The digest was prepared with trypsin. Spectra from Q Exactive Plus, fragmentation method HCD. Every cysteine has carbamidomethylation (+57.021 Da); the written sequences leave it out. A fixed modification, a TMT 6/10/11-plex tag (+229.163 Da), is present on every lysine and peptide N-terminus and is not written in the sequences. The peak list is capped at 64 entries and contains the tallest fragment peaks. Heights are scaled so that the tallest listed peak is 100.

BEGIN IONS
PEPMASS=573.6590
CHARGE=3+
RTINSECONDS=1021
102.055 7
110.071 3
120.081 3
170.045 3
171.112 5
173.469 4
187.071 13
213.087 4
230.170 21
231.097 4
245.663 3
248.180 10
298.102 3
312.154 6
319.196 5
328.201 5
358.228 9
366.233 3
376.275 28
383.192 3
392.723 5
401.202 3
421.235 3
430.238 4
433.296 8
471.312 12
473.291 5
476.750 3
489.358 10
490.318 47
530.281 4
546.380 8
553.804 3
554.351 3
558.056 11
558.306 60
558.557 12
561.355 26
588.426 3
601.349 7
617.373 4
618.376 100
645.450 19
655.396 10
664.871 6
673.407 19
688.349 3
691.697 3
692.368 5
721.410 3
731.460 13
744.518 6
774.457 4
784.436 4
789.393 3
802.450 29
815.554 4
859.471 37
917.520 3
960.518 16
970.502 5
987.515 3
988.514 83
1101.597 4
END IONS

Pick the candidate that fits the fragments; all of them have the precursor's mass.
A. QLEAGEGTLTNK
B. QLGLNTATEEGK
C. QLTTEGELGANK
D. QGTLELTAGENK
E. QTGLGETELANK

The answer is QLTTEGELGANK, option C. The b and y ion matches total 5 for A, 4 for B, 15 for C, 4 for D and 5 for E.

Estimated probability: 99%
Peak labels:
618.376  y4
988.514  b7
490.318  y2
859.471  b6
802.450  b5
376.275  y1
561.355  y3
230.170  cleaved tag
673.407  b4
960.518  a7
187.071  int EG
731.460  y5
471.312  b2
655.396  b4-H2O
358.228  b1
102.055  Imm-E
601.349  y4-NH3
473.291  y2-NH3
171.112  int LG
970.502  b7-H2O
1101.597  b8
231.097  int TE
213.087  int TE-H2O
784.436  b5-H2O
774.457  a5
554.351  b3-H2O
366.233  y5^2
245.663  y2^2
917.520  y7